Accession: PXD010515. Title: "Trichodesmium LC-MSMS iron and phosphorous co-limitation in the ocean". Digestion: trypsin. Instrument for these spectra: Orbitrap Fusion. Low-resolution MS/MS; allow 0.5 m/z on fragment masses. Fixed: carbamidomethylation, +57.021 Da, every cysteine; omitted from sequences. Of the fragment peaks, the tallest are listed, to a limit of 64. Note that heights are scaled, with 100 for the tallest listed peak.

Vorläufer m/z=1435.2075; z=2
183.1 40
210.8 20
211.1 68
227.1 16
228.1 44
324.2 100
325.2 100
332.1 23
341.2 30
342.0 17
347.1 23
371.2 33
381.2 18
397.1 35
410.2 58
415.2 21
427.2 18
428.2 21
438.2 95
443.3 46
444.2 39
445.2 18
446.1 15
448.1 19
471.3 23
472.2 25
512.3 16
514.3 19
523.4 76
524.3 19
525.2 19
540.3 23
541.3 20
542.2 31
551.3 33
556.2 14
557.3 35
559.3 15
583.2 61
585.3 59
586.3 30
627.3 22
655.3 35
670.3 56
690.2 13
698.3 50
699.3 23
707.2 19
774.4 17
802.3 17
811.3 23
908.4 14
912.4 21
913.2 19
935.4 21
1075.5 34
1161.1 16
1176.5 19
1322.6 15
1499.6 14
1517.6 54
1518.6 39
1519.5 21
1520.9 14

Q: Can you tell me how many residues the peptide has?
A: The peptide has 26 residues.

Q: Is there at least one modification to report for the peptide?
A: None to report.

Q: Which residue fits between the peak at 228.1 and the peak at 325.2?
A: The gap amounts to 97.1; the matching residue is proline (P) at residue mass 97.1.

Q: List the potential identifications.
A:
- GGIPLLFPICGNLPEDTYTLDGESYK: 99%

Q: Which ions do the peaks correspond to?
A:
- b3, 228.1
- b4, 325.2
- y3, 397.1
- a5, 410.2
- b5, 438.2
- b6, 551.3
- y5, 583.2
- y6 or b7, 698.3
- y7, 811.3
- b9, 908.4
- y8, 912.4
- y9, 1075.5
- y10, 1176.5
- y13-H2O, 1499.6
- y13, 1517.6
- y13 isotope, 1518.6

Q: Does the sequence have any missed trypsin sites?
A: The peptide contains none.

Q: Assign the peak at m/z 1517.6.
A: The ion observed at m/z 1517.6 is y13. It represents the last 13 residues (PEDTYTLDGESYK), charge 1+.